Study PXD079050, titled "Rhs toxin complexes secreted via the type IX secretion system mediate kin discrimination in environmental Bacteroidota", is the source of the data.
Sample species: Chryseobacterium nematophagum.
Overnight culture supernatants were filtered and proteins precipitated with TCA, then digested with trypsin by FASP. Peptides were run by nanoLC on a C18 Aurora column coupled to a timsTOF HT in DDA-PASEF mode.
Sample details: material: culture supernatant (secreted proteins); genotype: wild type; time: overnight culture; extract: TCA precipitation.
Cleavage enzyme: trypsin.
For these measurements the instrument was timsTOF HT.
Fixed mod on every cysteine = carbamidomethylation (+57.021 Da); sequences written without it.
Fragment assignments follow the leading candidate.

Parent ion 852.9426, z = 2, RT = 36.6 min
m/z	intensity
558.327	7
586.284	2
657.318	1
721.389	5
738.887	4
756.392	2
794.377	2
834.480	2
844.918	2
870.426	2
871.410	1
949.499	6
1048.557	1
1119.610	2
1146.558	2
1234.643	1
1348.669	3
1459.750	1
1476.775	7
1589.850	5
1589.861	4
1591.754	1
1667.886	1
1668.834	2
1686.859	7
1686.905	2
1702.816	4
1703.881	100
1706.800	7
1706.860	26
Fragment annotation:
- y5, 558.327
- y6, 721.389
- y7, 834.480
- y8, 949.499
- y9, 1048.557
- y10, 1119.610
- y11, 1234.643
- y12, 1348.669
- y13, 1476.775
- y13 2+, 738.887
- y14, 1589.850
- b5, 586.284
- b6, 657.318
- b7, 756.392
- b8, 871.410
- y13-NH3, 1459.750
Top candidate: N(deam)LKNDAVDIYPSQVK
P(correct): 0.98
Mods: deamidation on N1
Molecular formula: C75H121N19O26
Calculated mass: 1703.8730 Da
Matched intensity: 25%
Bond coverage: 10 of 14
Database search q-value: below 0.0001
Observed mass: 1703.871 Da
Order not shown by the fragments: P11-K15